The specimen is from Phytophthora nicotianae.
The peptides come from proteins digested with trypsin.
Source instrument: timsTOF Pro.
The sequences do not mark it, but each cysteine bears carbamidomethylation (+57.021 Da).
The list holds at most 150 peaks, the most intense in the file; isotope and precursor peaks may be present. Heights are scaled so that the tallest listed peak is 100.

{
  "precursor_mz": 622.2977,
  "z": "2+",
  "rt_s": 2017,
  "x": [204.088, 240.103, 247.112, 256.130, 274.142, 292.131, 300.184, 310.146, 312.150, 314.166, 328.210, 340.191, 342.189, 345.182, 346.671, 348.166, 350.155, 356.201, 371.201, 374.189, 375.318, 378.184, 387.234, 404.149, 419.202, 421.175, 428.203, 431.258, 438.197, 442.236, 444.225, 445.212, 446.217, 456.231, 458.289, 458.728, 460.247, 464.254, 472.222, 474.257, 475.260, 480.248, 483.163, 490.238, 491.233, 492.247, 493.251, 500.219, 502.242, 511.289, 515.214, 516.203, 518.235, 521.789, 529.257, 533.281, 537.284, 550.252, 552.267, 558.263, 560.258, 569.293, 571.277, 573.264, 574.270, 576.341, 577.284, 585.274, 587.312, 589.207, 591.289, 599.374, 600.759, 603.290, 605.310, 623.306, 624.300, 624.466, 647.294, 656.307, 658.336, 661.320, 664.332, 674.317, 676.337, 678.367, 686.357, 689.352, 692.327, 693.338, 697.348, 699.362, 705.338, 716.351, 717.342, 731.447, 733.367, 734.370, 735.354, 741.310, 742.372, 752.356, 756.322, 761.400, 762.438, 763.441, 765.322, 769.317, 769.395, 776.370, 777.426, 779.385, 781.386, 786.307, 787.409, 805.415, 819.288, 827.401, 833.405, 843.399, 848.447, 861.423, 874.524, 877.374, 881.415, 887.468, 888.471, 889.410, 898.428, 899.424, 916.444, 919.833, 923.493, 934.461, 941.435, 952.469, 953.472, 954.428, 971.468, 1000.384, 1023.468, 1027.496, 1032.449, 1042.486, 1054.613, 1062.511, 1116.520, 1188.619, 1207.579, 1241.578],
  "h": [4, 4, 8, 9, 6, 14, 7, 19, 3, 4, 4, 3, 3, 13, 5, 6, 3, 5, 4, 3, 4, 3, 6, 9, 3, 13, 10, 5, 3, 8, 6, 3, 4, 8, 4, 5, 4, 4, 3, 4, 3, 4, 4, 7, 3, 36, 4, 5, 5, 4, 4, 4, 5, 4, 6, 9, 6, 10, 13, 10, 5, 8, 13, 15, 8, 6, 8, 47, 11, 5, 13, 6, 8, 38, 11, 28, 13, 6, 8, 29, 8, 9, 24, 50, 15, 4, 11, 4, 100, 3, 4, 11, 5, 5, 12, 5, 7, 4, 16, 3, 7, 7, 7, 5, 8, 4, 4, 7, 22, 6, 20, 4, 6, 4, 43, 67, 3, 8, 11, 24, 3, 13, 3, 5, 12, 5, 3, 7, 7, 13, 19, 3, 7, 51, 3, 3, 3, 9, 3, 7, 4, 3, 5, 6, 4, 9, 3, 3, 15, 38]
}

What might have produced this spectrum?
#1 TTAAFEALEQY, confident, 99%

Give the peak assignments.
  256.130 b3-H2O
  274.142 b3
  292.131 y2-H2O
  310.146 y2
  345.182 b4
  421.175 y3-H2O
  442.236 int ALEQ
  464.254 a5
  492.247 b5
  493.251 b5 13C
  552.267 y4
  603.290 b6-H2O
  664.332 a7
  674.317 b7-H2O
  692.327 b7
  752.356 y6
  787.409 b8-H2O
  805.415 b8
  881.415 y7-H2O
  899.424 y7
  916.444 b9-H2O
  934.461 b9
  1023.468 y9-H2O
  1062.511 b10

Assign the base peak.
m/z 692.327 is due to b7, that is, the first 7 residues (TTAAFEA), charge 1+.